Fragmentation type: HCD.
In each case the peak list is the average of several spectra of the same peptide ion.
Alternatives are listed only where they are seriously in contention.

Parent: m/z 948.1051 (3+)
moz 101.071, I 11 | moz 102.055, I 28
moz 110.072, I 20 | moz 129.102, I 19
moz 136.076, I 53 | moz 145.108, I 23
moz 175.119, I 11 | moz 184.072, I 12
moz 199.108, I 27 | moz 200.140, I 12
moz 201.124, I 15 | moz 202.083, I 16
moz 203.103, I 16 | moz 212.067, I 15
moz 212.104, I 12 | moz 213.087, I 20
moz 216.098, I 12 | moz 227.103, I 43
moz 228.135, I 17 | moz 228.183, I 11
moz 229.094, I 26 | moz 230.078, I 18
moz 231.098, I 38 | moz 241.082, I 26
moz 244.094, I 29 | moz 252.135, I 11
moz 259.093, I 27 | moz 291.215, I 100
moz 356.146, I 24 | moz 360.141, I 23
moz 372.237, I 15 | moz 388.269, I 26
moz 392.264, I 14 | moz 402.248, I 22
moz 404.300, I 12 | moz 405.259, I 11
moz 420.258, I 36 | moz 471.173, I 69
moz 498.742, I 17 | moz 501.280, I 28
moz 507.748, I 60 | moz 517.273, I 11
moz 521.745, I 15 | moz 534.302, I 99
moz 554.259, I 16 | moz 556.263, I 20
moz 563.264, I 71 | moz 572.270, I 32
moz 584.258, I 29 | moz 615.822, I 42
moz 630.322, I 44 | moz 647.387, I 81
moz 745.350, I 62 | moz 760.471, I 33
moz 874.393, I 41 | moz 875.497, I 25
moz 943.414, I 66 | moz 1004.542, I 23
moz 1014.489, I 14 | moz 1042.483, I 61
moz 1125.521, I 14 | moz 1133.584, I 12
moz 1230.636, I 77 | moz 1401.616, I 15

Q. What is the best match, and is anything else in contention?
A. [+144.1021]-VQEEDES[+79.9663]VTEELPEEDIINEK[+144.1021] (98%)

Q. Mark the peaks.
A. 291.215 -> y1; 534.302 -> y3; 647.387 -> y4; 1230.636 -> y9; 471.173 -> internal-PEED; 943.414 -> b7-98; 745.350 -> b5; 1042.483 -> b8-98; 630.322 -> b4; 227.103 -> internal-PE; 615.822 -> y9^2; 874.393 -> b6; 231.098 -> internal-TE; 420.258 -> y2; 760.471 -> y5; 584.258 -> internal-PEEDI; 244.094 -> internal-NE; 102.055 -> imm(E); 501.280 -> b3; 259.093 -> internal-EE; 199.108 -> internal-PE-28; 241.082 -> internal-EE-18; 875.497 -> y6; 356.146 -> internal-PEE; 1004.542 -> y7; 360.141 -> internal-TEE; 145.108 -> tag ion; 402.248 -> y2-18; 213.087 -> internal-TE-18; 228.135 -> internal-IN; 203.103 -> internal-TE-28; 201.124 -> internal-VT; 372.237 -> b2; 1401.616 -> b11-98; 216.098 -> internal-NE-28; 1133.584 -> y8; 200.140 -> internal-IN-28; 101.071 -> imm(Q); 517.273 -> y3-17

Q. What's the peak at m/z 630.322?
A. Identity of m/z 630.322: b4 - the first 4 residues (VQEE), charge 1+.

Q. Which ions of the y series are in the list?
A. y1, y2, y3, y4, y5, y6, y7, y8 and y9.

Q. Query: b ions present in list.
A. b2, b3, b4, b5 and b6.